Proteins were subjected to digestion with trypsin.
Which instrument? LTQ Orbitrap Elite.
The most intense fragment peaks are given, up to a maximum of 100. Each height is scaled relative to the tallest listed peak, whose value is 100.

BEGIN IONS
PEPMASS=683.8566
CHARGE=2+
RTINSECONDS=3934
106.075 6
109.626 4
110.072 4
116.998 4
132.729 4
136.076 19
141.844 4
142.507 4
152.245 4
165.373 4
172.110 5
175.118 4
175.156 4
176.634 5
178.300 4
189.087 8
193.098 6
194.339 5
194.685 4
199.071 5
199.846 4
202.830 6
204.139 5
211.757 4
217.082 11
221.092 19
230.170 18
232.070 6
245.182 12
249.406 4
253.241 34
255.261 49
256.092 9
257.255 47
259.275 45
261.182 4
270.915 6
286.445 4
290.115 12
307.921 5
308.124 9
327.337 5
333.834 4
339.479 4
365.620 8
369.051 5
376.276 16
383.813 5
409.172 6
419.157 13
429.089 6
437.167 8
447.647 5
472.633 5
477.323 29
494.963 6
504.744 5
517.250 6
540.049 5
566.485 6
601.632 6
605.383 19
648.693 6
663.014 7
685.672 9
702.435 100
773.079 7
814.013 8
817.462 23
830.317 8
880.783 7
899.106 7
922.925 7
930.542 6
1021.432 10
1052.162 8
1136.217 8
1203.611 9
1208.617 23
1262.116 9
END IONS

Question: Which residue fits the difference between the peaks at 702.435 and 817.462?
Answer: Gap: 115.027 | Match: aspartate (D) | Residue mass: 115.027

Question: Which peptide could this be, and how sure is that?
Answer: YGSEIDPQTK[+229.1629], 99%

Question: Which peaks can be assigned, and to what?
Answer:
m/z 136.08: imm(Y)
m/z 193.10: a2
m/z 221.09: b2
m/z 230.17: whole tag
m/z 290.12: b3-H2O
m/z 308.12: b3
m/z 376.28: y1
m/z 409.17: a4
m/z 419.16: b4-H2O
m/z 437.17: b4
m/z 477.32: y2
m/z 605.38: y3
m/z 702.44: y4
m/z 817.46: y5
m/z 930.54: y6

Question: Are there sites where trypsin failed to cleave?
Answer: It has none.

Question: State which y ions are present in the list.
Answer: y1, y2, y3, y4, y5 and y6.

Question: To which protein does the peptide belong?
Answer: Ankyrin (MGAL_10B052103, A0A8B6H9A3), residues 675 to 684.

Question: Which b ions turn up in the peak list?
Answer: b2, b3 and b4.